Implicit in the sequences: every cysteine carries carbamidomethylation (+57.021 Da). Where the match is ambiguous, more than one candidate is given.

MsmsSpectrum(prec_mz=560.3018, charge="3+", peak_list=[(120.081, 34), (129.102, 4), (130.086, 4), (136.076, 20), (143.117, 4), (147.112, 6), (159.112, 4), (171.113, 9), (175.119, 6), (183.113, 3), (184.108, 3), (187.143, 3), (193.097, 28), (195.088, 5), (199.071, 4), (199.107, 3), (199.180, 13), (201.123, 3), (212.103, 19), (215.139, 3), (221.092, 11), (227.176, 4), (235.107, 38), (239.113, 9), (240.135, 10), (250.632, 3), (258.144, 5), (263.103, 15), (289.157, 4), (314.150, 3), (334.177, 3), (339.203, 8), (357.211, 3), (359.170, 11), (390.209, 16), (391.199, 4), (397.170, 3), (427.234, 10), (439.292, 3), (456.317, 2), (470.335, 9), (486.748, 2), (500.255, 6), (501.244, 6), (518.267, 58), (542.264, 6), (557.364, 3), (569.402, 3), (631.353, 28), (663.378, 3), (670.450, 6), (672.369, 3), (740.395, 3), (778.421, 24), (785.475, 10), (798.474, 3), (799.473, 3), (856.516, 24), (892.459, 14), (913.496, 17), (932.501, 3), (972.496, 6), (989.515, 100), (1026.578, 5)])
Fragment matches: 175.119 [y1]; 390.209 [y3]; 518.267 [y4]; 631.353 [y5]; 778.421 [y6]; 892.459 [y7]; 989.515 [y8]; 221.092 [b2]; 334.177 [b3]; 391.199 [b4]; 500.255 [y4-H2O]; 501.244 [y4-NH3]; 250.632 [y4-H2O++]; 972.496 [y8-NH3]; 486.748 [y8-NH3++]; 672.369 [b7-H2O]; 193.097 [a2]; 143.117 [int IG-CO]; 171.113 [int IG]; 183.113 [int LS-H2O]; 184.108 [int PN-CO]; 201.123 [int LS]; 212.103 [int PN]; 240.135 [int GLS-H2O]; 258.144 [int GLS]; 357.211 [int GLSV]; 359.170 [int PNF]; 120.081 [immonium F]; 136.076 [immonium Y]
Leading candidate: GYIGLSVPNFIQTNR
Estimated confidence: firm
Molecular formula: C76H119N21O22 | Calculated mass: 1677.8839 Da | Mass error: -0.2 ppm | Share of listed intensity explained: 64% | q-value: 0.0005 | Source protein: Type IX secretion system membrane protein PorP/SprF (Fjoh_3951, A5FCV6) | Organism: Flavobacterium johnsoniae | Precursor neutral mass: 1677.884 Da

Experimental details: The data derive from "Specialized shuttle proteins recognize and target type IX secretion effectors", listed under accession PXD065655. Sampled organism(s): Flavobacterium johnsoniae. Sample details: strain: CJ1827 (streptomycin-resistant derivative of ATCC 17061); material: cell lysate; medium: Casitone Yeast Extract (CYE); extract: anti-GFP co-immunoprecipitation after DSSO cross-linking. The peptides come from proteins digested with trypsin. The mass spectrometer used for acquisition was Q Exactive Plus. Where isotope peaks gave a fragment's charge, it was converted to its singly charged m/z.